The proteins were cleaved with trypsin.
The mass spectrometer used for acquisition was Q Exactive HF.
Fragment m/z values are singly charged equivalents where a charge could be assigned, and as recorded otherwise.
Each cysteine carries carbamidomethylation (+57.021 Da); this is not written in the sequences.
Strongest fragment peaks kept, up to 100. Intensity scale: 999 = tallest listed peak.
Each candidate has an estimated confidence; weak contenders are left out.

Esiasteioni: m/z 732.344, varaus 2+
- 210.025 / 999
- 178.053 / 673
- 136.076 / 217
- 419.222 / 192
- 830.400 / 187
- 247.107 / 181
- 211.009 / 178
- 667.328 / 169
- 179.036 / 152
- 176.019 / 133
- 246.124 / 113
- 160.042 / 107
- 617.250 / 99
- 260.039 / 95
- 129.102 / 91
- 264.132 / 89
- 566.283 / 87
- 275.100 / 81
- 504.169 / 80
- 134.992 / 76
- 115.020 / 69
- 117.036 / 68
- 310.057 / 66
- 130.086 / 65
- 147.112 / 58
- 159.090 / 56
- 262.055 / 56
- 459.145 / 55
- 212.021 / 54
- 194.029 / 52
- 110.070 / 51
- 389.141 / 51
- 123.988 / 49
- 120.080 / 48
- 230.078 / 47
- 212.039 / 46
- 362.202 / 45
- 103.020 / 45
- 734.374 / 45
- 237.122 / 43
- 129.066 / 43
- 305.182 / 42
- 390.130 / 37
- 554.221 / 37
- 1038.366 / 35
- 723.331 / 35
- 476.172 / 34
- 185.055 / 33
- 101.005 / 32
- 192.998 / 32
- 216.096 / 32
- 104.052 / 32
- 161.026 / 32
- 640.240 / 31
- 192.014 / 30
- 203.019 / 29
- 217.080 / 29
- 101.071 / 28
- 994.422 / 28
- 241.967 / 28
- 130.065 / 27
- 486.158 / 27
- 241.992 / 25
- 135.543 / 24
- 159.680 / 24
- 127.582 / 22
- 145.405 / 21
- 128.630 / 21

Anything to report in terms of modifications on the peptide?
The answer is no.

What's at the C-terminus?
The residue is lysine (K).

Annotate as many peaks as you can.
Y immonium 136.076, y5 419.222, y8 830.400, y7 667.328, b6-NH3 617.250, y1-H2O 129.102, a2 264.132, y6 566.283, b2-NH3 275.100, y1-NH3 130.086, y1 147.112, F immonium 120.080, y4 362.202, y3 305.182, prec-H2O++ 723.331, internal GGT 216.096, a1 101.071

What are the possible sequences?
QYASSPYTFGGGTK (secure)